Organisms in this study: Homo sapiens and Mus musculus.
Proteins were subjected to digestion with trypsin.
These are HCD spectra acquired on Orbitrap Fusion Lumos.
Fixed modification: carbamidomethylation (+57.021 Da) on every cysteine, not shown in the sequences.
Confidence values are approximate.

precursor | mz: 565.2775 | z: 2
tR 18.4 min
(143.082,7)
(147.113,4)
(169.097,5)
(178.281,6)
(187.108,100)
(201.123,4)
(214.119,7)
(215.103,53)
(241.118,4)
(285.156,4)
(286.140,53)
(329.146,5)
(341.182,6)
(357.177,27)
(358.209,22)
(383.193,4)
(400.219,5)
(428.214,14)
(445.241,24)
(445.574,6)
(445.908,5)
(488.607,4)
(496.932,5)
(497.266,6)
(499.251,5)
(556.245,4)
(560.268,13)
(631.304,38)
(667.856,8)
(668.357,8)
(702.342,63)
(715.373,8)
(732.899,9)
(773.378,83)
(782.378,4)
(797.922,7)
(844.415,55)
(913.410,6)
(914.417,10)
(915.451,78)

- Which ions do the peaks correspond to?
  - 147.113: y1
- 358.209: y3
- 445.241: y4
- 560.268: y5
- 631.304: y6
- 702.342: y7
- 773.378: y8
- 844.415: y9
- 915.451: y10
- 215.103: b2
- 286.140: b3
- 357.177: b4
- 428.214: b5
- 499.251: b6
- 341.182: y3-17
- 187.108: a2
- 400.219: a5
- 143.082: int AA
- 214.119: int AAA
- 285.156: int AAAA
- 329.146: int AAAD

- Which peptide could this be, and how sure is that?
  - DVAAAAADSPNK	0.99

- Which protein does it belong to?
  Asparagine synthetase domain-containing protein 1 (ASNSD1, Q9NWL6, Homo sapiens), residues 388 to 399.

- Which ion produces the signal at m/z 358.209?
  It is y3 at m/z 358.209: the last 3 residues (PNK), charge 1+.

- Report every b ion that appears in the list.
  b2, b3, b4, b5 and b6.

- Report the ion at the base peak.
  It is a2 at m/z 187.108: the first 2 residues (DV), charge 1+, minus CO.